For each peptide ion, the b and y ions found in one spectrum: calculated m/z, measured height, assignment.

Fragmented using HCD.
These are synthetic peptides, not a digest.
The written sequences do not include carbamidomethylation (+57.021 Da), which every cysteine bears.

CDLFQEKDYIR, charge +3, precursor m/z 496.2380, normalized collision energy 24
175.1190 = 7 <y1>
276.0649 = 29 <b2>
288.2030 = 4 <y2>
347.6978 = 7 <y5++>
389.1489 = 11 <b3>
412.2191 = 9 <y6++>
451.2664 = 9 <y3>
476.2484 = 19 <y7++>
518.7239 = 3 <b8++>
536.2173 = 3 <b4>
549.7825 = 80 <y8++>
566.2933 = 23 <y4>
606.3246 = 100 <y9++>
663.8381 = 65 <y10++>
664.2759 = 2 <b5>
694.3882 = 6 <y5>
823.4308 = 8 <y6>
951.4894 = 3 <y7>
1098.5579 = 2 <y8>

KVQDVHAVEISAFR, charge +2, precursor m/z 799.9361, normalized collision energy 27
175.1190 = 12 <y1>
471.2562 = 33 <b4>
480.2565 = 11 <y4>
570.3246 = 26 <b5>
593.3406 = 16 <y5>
686.3544 = 47 <y12++>
707.3835 = 23 <b6>
722.3832 = 21 <y6>
735.8886 = 35 <y13++>
778.4206 = 31 <b7>
821.4516 = 34 <y7>
877.4890 = 13 <b8>
892.4887 = 43 <y8>
1006.5316 = 13 <b9>
1029.5476 = 100 <y9>
1128.6160 = 36 <y10>
1243.6429 = 31 <y11>
1371.7015 = 15 <y12>

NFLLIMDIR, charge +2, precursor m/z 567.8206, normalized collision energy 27
175.1190 = 4 <y1>
262.1186 = 48 <b2>
288.2030 = 34 <y2>
375.2027 = 67 <b3>
403.2299 = 7 <y3>
437.2650 = 1 <y7++>
488.2867 = 12 <b4>
534.2704 = 28 <y4>
601.3708 = 3 <b5>
647.3545 = 66 <y5>
760.4386 = 100 <y6>
873.5226 = 86 <y7>

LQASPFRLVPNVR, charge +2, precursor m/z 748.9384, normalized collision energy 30
175.1190 = 100 <y1>
242.1499 = 50 <b2>
274.1874 = 5 <y2>
313.1870 = 20 <b3>
400.2191 = 6 <b4>
485.2831 = 41 <y4>
549.3326 = 16 <y9++>
584.3515 = 9 <y5>
592.8486 = 6 <y10++>
628.3671 = 17 <y11++>
697.4355 = 22 <y6>
1012.5938 = 61 <b9>
1223.6896 = 14 <b11>
1322.7579 = 29 <b12>

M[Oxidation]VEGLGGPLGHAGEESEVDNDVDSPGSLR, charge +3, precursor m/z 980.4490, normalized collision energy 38
175.1190 = 21 <y1>
247.1111 = 27 <b2>
288.2030 = 5 <y2>
375.2350 = 2 <y3>
376.1537 = 18 <b3>
433.1751 = 9 <b4>
529.3093 = 28 <y5>
616.3413 = 100 <y6>
731.3682 = 20 <y7>
830.4366 = 27 <y8>
927.4604 = 2 <b10>
945.4636 = 11 <y9>
1059.5065 = 22 <y10>
1174.5334 = 16 <y11>
1254.5452 = 2 <b25++>
1273.6019 = 13 <y12>
1402.6445 = 3 <y13>
1489.6765 = 5 <y14>
1804.7832 = 4 <y17>
1875.8203 = 2 <y18>

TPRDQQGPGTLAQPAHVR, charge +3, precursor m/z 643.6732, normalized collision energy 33
175.1190 = 20 <y1>
199.1077 = 9 <b2>
274.1874 = 3 <y2>
290.1717 = 18 <y5++>
392.1908 = 5 <b7++>
411.2463 = 5 <y3>
469.2279 = 3 <b9++>
482.2834 = 4 <y4>
519.7518 = 14 <b10++>
579.3362 = 100 <y5>
598.2944 = 4 <b5>
611.8124 = 10 <b12++>
707.3947 = 32 <y6>
726.3529 = 21 <b6>
778.4318 = 54 <y7>
783.3744 = 28 <b7>
891.5159 = 14 <y8>
937.4486 = 4 <b9>
1038.4963 = 11 <b10>
1049.5851 = 4 <y10>
1146.6378 = 4 <y11>
1222.6174 = 9 <b12>
1350.6760 = 3 <b13>

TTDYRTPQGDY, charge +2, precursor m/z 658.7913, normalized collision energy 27
182.0812 = 73 <y1>
203.1026 = 55 <b2>
297.1081 = 22 <y2>
318.1296 = 17 <b3>
354.1296 = 17 <y3>
418.2009 = 3 <b7++>
482.2302 = 8 <b8++>
510.7409 = 6 <b9++>
557.7437 = 3 <y9++>
568.2543 = 34 <b10++>
579.2409 = 37 <y5>
608.2675 = 5 <y10++>
637.2940 = 26 <b5>
680.2886 = 18 <y6>
738.3417 = 42 <b6>
963.4531 = 54 <b8>
999.4531 = 40 <y8>
1020.4745 = 23 <b9>
1114.4800 = 100 <y9>
1135.5015 = 31 <b10>
1215.5277 = 8 <y10>

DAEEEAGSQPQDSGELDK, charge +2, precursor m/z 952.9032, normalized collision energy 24
187.0713 = 5 <b2>
262.1397 = 6 <y2>
316.1139 = 8 <b3>
375.2238 = 6 <y3>
445.1565 = 14 <b4>
574.1991 = 14 <b5>
645.2362 = 16 <b6>
648.3199 = 10 <y6>
702.2577 = 7 <b7>
730.8286 = 4 <y14++>
763.3469 = 7 <y7>
789.2897 = 15 <b8>
917.3483 = 18 <b9>
988.4582 = 100 <y9>
1116.5167 = 12 <y10>
1203.5488 = 16 <y11>
1260.5702 = 39 <y12>
1331.6074 = 21 <y13>
1460.6499 = 7 <y14>

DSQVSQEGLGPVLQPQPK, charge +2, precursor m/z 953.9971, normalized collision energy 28
147.1128 = 9 <y1>
244.1656 = 37 <y2>
331.1248 = 26 <b3>
430.1932 = 16 <b4>
469.2769 = 66 <y4>
517.2253 = 8 <b5>
597.3355 = 18 <y5>
710.4196 = 18 <y6>
774.3264 = 10 <b7>
906.5407 = 45 <y8>
963.5622 = 100 <y9>
1001.4534 = 8 <b10>
1076.6462 = 18 <y10>
1133.6677 = 62 <y11>
1262.7103 = 32 <y12>
1390.7689 = 14 <y13>
1477.8009 = 43 <y14>

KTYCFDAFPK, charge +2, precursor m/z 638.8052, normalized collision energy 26
147.1128 = 5 <y1>
230.1499 = 12 <b2>
244.1656 = 100 <y2>
391.2340 = 9 <y3>
393.2133 = 3 <b3>
443.6918 = 1 <b7++>
462.2711 = 33 <y4>
524.2338 = 2 <y8++>
553.2439 = 2 <b4>
565.7524 = 1 <b9++>
574.7577 = 1 <y9++>
577.2980 = 5 <y5>
700.3123 = 3 <b5>
724.3665 = 10 <y6>
815.3392 = 30 <b6>
884.3971 = 19 <y7>
886.3763 = 12 <b7>
1033.4448 = 66 <b8>
1047.4604 = 47 <y8>
1130.4976 = 5 <b9>
1148.5081 = 57 <y9>

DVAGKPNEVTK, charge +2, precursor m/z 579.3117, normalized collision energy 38
147.1128 = 44 <y1>
215.1026 = 60 <b2>
248.1605 = 27 <y2>
286.1397 = 11 <b3>
343.1612 = 9 <b4>
344.1872 = 9 <y6++>
347.2289 = 11 <y3>
472.2640 = 23 <y9++>
687.3672 = 100 <y6>
811.3945 = 9 <b8>
872.4836 = 30 <y8>
943.5208 = 47 <y9>